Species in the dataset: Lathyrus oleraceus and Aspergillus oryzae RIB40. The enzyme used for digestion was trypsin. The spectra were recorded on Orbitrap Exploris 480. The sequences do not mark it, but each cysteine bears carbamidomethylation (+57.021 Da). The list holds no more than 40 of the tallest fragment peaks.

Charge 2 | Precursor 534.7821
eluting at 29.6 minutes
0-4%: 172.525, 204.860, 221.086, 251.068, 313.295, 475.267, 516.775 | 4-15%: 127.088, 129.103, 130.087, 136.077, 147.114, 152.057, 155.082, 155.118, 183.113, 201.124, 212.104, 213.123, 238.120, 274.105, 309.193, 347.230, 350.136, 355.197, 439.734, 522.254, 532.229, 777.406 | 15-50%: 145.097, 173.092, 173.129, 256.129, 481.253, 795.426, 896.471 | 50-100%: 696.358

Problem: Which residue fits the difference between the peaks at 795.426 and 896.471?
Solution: The distance between the peaks is 101.045, which fits the residue mass of threonine (T), 101.048.

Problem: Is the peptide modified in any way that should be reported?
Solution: Nope.

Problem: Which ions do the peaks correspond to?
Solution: 147.114 -> y(1), 347.230 -> y(3), 696.358 -> y(6), 795.426 -> y(7), 896.471 -> y(8), 173.092 -> b(2), 129.103 -> y(1)-H2O, 130.087 -> y(1)-NH3, 439.734 -> y(8)-H2O++, 155.082 -> b(2)-H2O, 256.129 -> b(3)-H2O, 355.197 -> b(4)-H2O, 145.097 -> a(2), 173.129 -> int(TV-CO), 183.113 -> int(TV-H2O), 201.124 -> int(TV), 274.105 -> int(GES), 350.136 -> int(YGE), 136.077 -> Imm-Y

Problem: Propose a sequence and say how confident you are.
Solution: ATTVYGESIK
How sure: 99%